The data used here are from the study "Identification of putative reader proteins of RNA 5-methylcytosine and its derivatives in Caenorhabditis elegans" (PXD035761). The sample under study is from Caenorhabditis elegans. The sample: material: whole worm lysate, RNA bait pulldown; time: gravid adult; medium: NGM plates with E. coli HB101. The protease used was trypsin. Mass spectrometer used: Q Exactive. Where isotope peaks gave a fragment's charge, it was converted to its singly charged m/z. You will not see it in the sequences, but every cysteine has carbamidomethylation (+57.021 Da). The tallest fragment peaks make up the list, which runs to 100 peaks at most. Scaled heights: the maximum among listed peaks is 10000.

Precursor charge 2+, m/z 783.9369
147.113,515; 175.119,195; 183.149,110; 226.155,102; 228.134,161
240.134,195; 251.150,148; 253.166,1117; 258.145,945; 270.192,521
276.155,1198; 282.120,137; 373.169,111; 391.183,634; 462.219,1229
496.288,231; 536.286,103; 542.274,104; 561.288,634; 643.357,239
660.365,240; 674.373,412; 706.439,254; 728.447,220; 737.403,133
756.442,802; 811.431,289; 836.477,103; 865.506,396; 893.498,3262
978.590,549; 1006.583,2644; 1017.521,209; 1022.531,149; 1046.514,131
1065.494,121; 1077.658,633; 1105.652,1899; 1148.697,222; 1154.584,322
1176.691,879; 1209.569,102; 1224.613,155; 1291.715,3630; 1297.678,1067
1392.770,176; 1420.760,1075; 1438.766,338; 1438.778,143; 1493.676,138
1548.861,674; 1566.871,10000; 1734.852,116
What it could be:
1. IRPEFIHLVADEK (confidence 0.99)
Chemical formula: C72H115N19O20
Calculated mass: 1565.8566 Da
Bond coverage: 10 of 12
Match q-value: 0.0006
Protein: Acetyl-CoA carboxylase (pod-2, H2L0M0)
Order taken from the database: I1-R2, P3-E4
What each peak is:
147.11,y1
251.15,int(IH)
253.17,b2-NH3
258.15,y2-H2O
270.19,b2
276.16,y2
373.17,y3-H2O
391.18,y3
462.22,y4
496.29,b4
561.29,y5
643.36,b5
674.37,y6
728.45,a6
737.40,int(PEFIHL)
756.44,b6
811.43,y7
865.51,a7
893.50,b7
978.59,a8
1006.58,b8
1077.66,a9
1105.65,b9
1148.70,a10
1176.69,b10
1291.72,b11
1297.68,y11
1392.77,a12
1420.76,b12
1566.87,p